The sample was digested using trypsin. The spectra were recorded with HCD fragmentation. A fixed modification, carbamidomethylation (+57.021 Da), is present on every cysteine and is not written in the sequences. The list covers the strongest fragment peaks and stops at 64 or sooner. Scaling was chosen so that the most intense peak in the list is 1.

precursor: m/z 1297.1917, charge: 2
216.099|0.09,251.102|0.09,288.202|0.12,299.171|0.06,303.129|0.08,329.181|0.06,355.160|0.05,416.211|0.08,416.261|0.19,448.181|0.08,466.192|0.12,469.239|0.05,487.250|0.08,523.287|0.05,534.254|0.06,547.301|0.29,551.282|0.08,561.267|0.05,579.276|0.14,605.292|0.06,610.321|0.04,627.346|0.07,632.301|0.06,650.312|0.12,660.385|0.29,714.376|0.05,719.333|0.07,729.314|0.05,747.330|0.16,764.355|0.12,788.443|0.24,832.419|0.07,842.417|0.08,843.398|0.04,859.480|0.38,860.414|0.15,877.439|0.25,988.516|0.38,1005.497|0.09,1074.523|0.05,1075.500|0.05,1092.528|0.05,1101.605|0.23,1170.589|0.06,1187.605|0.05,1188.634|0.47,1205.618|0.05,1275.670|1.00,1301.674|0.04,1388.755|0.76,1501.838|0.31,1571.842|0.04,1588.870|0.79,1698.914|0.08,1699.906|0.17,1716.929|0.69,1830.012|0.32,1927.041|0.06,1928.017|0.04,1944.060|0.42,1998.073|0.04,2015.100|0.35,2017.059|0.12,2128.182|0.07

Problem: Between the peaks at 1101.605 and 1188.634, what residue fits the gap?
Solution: That is a gap of 87.029, so it matches serine (S) (residue mass 87.032).

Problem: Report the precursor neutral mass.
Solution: 2592.369 Da, where the mass equals 2 times (m/z − 1.00728).

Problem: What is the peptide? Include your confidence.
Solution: YSSQLANLQSLLSSLEAQLMQIR 0.99

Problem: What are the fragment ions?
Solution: 216.099 is internal SQ, 251.102 is b2, 288.202 is y2, 299.171 is internal LAN, 303.129 is internal SSQ, 329.181 is internal SQL, 416.211 is internal SSQL, 416.261 is y3, 448.181 is b4-H2O, 466.192 is b4, 547.301 is y4, 551.282 is a5, 561.267 is b5-H2O, 579.276 is b5, 632.301 is b6-H2O, 650.312 is b6, 660.385 is y5, 747.330 is b7-NH3, 764.355 is b7, 788.443 is y6, 859.480 is y7, 860.414 is b8-NH3, 877.439 is b8, 988.516 is y8, 1005.497 is b9, 1074.523 is b10-H2O, 1075.500 is b10-NH3, 1092.528 is b10, 1101.605 is y9, 1187.605 is b11-H2O, 1188.634 is y10, 1205.618 is b11, 1275.670 is y11, 1301.674 is b12-NH3, 1388.755 is y12, 1501.838 is y13, 1571.842 is y14-NH3, 1588.870 is y14, 1698.914 is y15-H2O, 1699.906 is y15-NH3, 1716.929 is y15, 1830.012 is y16, 1927.041 is y17-NH3, 1944.060 is y17, 1998.073 is y18-NH3, 2015.100 is y18, 2128.182 is y19

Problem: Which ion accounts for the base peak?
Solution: m/z 1275.670: y11, the last 11 residues (SSLEAQLMQIR), charge 1+.

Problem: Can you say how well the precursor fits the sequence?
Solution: Computed m/z 1297.1863, giving +4.1 ppm error.

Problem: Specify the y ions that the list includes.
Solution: y2, y3, y4, y5, y6, y7, y8, y9, y10, y11, y12, y13, y14, y15, y16, y17, y18 and y19.

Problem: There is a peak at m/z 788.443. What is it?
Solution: The ion observed at m/z 788.443 is y6. It represents the last 6 residues (QLMQIR), charge 1+.